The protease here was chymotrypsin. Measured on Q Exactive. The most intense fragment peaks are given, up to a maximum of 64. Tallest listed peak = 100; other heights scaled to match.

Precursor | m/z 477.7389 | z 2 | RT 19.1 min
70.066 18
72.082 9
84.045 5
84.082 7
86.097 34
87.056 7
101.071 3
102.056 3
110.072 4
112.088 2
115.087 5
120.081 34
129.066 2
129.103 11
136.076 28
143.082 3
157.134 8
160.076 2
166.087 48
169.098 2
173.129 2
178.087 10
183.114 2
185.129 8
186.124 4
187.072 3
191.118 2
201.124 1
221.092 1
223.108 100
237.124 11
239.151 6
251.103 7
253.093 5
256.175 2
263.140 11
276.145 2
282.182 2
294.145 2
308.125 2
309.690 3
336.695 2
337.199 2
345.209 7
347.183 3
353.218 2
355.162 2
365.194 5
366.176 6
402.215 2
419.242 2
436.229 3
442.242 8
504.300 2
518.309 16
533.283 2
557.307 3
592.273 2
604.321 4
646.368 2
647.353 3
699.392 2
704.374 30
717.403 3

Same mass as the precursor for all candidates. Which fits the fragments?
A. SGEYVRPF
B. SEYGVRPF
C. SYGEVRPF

Option C, SYGEVRPF.

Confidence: 0.99
Fragment annotation: 166.09 y1, 263.14 y2, 419.24 y3, 518.31 y4, 647.35 y5, 704.37 y6, 251.10 b2, 308.13 b3, 402.22 y3-NH3, 223.11 a2, 187.07 int. GE, 221.09 int. YG, 256.18 int. VR, 442.24 int. GEVR, 70.07 imm(P), 72.08 imm(V), 84.05 imm(E-H2O), 102.06 imm(E), 112.09 imm(R-NH3), 120.08 imm(F), 136.08 imm(Y)